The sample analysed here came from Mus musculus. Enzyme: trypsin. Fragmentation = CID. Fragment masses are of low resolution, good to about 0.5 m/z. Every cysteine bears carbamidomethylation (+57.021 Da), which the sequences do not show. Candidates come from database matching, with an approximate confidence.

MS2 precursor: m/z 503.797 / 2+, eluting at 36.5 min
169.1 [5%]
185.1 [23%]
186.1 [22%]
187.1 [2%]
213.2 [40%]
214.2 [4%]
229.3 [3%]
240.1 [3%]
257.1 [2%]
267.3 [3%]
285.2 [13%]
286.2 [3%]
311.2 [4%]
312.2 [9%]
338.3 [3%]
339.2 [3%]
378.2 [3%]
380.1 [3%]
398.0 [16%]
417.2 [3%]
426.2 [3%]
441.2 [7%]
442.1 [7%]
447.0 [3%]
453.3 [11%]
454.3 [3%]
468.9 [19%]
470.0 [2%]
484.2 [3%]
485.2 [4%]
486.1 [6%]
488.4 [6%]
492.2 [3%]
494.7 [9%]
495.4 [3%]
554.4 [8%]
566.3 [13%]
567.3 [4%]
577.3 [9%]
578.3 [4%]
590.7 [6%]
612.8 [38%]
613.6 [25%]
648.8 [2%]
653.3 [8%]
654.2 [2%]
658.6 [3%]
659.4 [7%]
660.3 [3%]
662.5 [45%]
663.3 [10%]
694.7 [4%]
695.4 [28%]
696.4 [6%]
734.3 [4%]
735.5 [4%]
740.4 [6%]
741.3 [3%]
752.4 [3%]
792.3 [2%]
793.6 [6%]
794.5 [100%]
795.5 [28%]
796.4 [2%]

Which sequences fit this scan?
{"LVVEIDNAK(+6)": 0.99}

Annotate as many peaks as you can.
185.1 a_2+
213.2 b_2+
312.2 b_3+
338.3 y_3+
398.0 y_7++
441.2 b_4+
453.3 y_4+
454.3 y_4+ isotope
494.7 precursor-H2O++
554.4 b_5+
566.3 y_5+
567.3 y_5+ isotope
695.4 y_6+
696.4 y_6+ isotope
794.5 y_7+
795.5 y_7+ isotope

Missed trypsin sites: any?
There are none.

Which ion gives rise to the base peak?
m/z 794.5 is identified as y_7+, representing the last 7 residues (VEIDNAK), charge 1+.

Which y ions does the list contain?
y3, y4, y5, y6 and y7.

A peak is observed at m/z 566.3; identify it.
The peak at m/z 566.3 is y_5+: the last 5 residues (IDNAK), charge 1+.